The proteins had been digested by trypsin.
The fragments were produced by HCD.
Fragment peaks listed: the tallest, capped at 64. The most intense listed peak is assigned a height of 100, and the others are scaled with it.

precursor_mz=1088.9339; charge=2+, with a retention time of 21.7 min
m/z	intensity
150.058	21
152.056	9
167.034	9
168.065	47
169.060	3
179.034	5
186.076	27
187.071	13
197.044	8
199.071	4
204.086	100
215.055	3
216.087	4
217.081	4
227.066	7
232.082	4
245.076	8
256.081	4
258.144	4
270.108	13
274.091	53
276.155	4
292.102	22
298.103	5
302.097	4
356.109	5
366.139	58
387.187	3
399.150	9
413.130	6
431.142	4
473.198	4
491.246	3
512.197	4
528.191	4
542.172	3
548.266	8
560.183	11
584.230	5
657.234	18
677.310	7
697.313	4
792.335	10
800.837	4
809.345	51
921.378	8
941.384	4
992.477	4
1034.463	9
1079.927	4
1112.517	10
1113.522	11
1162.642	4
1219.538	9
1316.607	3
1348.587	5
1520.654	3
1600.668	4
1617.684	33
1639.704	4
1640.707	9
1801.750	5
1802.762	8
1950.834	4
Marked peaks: 276.155 is y2 | 491.246 is y4 | 548.266 is y5 | 677.310 is y6 | 792.335 is y7 | 921.378 is y8 | 1034.463 is y9 | 1219.538 is y11 | 1348.587 is y12 | 1617.684 is y15 | 809.345 is y15^2 | 245.076 is b2 | 431.142 is b4 | 560.183 is b5 | 657.234 is b6 | 258.144 is y2-H2O | 387.187 is y3-NH3 | 1600.668 is y15-NH3 | 800.837 is y15-NH3^2 | 227.066 is b2-H2O | 356.109 is b3-H2O | 413.130 is b4-H2O | 542.172 is b5-H2O | 217.081 is a2 | 1079.927 is precursor-H2O^2 | 270.108 is internal-PGD | 302.097 is internal-DEG | 399.150 is internal-EPGD | 584.230 is internal-PGDEGQ
Interpretation: EDEGEPGDEGQLEDEGSQEK, very strong, 99%
Mods: none
Mass error: -1.4 ppm
Matched intensity: 35%
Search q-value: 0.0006